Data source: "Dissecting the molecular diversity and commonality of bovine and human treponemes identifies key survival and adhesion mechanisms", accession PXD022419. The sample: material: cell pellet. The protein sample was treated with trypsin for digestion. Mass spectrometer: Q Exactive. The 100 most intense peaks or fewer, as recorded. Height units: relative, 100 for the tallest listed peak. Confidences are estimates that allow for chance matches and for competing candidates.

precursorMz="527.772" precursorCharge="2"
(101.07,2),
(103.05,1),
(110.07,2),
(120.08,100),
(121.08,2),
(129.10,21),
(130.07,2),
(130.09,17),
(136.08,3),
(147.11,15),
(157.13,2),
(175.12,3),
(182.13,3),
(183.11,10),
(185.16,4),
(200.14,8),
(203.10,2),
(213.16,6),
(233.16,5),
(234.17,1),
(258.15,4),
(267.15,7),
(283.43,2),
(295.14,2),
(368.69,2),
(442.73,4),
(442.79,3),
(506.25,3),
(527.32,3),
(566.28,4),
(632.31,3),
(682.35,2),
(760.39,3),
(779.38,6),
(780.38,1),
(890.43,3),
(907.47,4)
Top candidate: FFDRVNEK, very strong
Modifications: none | Calculated mass: 1053.5243 Da | Bonds covered: 5 of 7 | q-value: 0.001 | Observed mass: 1053.529 Da
What each peak is:
m/z 120.08: F immonium
m/z 121.08: F immonium isotope
m/z 129.10: y1-18
m/z 130.09: y1-17
m/z 147.11: y1
m/z 258.15: y2-18
m/z 267.15: a2
m/z 295.14: b2
m/z 566.28: b4
m/z 760.39: y6
m/z 779.38: b6
m/z 780.38: b6 isotope
m/z 890.43: y7-17
m/z 907.47: y7